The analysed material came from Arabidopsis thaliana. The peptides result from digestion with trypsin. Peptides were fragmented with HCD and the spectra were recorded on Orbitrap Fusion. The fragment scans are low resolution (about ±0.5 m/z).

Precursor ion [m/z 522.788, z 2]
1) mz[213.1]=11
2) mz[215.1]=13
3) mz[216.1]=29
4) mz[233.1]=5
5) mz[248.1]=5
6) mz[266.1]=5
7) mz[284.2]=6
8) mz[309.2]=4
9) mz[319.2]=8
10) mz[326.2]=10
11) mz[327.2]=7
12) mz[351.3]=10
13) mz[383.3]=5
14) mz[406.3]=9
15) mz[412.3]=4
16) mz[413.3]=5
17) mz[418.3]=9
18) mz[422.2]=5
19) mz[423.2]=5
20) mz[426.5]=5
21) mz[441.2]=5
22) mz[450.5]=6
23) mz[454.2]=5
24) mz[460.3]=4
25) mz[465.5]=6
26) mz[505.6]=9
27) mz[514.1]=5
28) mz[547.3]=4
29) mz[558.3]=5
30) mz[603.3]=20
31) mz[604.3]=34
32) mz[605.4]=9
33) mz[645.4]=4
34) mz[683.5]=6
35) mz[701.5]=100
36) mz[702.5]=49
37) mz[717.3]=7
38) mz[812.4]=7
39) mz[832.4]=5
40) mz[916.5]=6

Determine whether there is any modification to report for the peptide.
No, nothing to report.

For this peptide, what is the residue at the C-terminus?
It is lysine (K).

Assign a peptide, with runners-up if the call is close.
GASQPSVVATK - 99%

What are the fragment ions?
248.1 [y2 +TK] | 319.2 [y3 +A] | 418.3 [y4 +V] | 604.3 [y6 +SV] | 701.5 [y7 +P] | 351.3 [y7^2+] | 916.5 [y9 +SQ] | 216.1 [b3 +GAS] | 441.2 [b5 +QP] | 683.5 [y7-H2O] | 812.4 [y8-NH3] | 406.3 [y8-H2O^2+] | 326.2 [b4-H2O] | 423.2 [b5-H2O] | 605.4 [y6 13C] | 702.5 [y7 13C]

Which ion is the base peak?
The peak at m/z 701.5 comes from y7, that is, the last 7 residues (PSVVATK), charge 1+.

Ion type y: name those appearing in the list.
y2, y3, y4, y6, y7 and y9.